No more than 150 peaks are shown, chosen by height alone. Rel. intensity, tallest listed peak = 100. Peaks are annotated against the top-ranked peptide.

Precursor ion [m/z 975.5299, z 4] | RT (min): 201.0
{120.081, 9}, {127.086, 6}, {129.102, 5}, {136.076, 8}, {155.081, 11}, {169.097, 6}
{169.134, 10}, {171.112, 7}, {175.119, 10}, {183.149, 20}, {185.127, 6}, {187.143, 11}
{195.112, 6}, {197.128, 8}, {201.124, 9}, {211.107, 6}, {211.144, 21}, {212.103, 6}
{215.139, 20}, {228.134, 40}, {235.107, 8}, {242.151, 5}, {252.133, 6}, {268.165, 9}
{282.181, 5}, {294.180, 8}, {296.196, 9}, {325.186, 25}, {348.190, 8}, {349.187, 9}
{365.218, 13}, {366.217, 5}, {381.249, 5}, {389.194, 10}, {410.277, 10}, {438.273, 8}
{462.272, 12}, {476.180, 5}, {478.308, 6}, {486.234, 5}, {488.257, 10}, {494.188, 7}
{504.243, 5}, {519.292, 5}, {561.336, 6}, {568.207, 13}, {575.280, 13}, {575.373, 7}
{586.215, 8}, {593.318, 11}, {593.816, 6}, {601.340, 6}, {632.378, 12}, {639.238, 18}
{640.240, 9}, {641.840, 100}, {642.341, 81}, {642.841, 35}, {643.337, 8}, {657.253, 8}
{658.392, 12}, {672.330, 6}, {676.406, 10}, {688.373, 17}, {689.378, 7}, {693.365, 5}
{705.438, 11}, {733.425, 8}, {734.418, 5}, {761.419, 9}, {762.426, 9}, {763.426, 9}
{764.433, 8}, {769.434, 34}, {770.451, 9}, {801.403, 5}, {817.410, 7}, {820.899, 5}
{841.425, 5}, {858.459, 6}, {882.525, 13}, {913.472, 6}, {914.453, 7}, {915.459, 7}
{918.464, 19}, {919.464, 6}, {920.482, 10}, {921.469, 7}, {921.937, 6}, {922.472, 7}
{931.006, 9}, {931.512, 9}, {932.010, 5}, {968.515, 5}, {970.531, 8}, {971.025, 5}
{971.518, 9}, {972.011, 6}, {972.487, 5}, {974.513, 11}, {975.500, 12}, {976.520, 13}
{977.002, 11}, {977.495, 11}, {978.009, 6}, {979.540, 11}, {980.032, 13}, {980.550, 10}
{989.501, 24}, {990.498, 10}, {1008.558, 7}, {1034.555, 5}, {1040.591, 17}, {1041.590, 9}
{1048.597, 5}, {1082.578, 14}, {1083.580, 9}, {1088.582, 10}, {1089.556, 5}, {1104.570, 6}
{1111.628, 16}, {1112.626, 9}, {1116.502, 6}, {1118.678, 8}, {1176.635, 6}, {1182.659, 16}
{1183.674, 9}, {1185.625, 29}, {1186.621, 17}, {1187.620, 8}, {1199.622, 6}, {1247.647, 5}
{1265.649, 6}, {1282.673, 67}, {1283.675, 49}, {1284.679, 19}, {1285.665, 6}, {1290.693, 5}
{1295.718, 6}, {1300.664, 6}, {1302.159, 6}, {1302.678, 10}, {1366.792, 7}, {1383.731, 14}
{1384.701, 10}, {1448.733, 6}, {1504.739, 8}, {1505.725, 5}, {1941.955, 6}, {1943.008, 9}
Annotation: y1 (175.119), y4 (488.257), y6 (688.373), y7 (817.410), y8 (918.464), y9 (989.501), y11 (1185.625), y11++ (593.318), y12 (1282.673), y12++ (641.840), y13 (1383.731), y18++ (931.006), y19++ (979.540), b2 (228.134), b3 (325.186), b4 (438.273), y12-NH3 (1265.649), y19-H2O++ (970.531), b2-NH3 (211.107), b17-NH3++ (820.899), a4 (410.277), int PGG (212.103), int GPP (252.133), int LPG (268.165), int PPV (294.180), int GPPP (349.187), int PLPG (365.218), int LLGP (381.249), int PPPGL (462.272), imm. F (120.081), y11++ iso1 (593.816), y12++ iso1 (642.341), y12++ iso2 (642.841), y6 iso1 (689.378), y8 iso1 (919.464), y18++ iso1 (931.512), y18++ iso2 (932.010), y19-H2O++ iso1 (971.025), y19-H2O++ iso2 (971.518), y19-H2O++ iso3 (972.011), y9 iso1 (990.498), y11 iso1 (1186.621), y11 iso2 (1187.620), y12 iso1 (1283.675), y12 iso2 (1284.679)
Proposed sequence: INPLPGGRNFSGTASTSLLGPPPGLLTPPVATELSQNAR via the M+1 peak, low; or INPLPGGRN[Deamidated]FSGTASTSLLGPPPGLLTPPVATELSQNAR, very low
The 1 Da shift has two readings: isotope or deamidation.
Species: Homo sapiens

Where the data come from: Taxon: Homo sapiens. Protein digestion was performed with trypsin. Fragmentation = HCD.